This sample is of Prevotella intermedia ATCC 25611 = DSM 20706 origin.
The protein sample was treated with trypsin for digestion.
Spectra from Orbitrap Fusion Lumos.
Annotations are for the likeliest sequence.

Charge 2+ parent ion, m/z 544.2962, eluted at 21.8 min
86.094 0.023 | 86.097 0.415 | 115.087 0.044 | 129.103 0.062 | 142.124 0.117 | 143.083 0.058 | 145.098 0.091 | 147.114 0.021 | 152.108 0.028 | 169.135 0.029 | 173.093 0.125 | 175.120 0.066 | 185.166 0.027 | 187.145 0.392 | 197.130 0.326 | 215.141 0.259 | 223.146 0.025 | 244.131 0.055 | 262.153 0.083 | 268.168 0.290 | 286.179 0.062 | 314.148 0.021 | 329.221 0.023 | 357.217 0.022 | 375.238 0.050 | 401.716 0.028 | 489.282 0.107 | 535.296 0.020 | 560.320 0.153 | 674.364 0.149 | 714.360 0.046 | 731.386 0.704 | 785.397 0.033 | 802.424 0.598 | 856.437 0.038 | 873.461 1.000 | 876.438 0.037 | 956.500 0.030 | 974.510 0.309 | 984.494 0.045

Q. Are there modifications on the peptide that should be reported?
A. No, none to report.

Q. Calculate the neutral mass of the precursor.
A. From (m/z − 1.00728) × 2 we get 1086.578 Da.

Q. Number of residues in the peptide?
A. A total of 11 residues.

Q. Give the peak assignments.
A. 873.46: y9, 731.39: y7, 802.42: y8, 86.10: L/I immonium, 187.15: a2, 197.13: b2-H2O, 974.51: y10, 268.17: b3-H2O, 215.14: b2, 560.32: y5, 674.36: y6, 173.09: internal TA, 489.28: y4, 145.10: internal TA-CO, 262.15: y2, 175.12: y1, 286.18: b3, 143.08: internal AA, 244.13: internal TAA, 375.24: y3, 714.36: y7-NH3, 115.09: internal AA-CO, 856.44: y9-NH3, 785.40: y8-NH3, 956.50: y10-H2O, 401.72: y8²⁺, 329.22: a4, 357.22: b4, 314.15: internal AAGN, 535.30: precursor-H2O²⁺

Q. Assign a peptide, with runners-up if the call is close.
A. ITAAGNANISR
Assignment confidence: confident, 99%
Not ruled out: nothing close

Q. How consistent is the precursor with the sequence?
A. The calculated value is m/z 544.2964, and the resulting error is -0.3 ppm.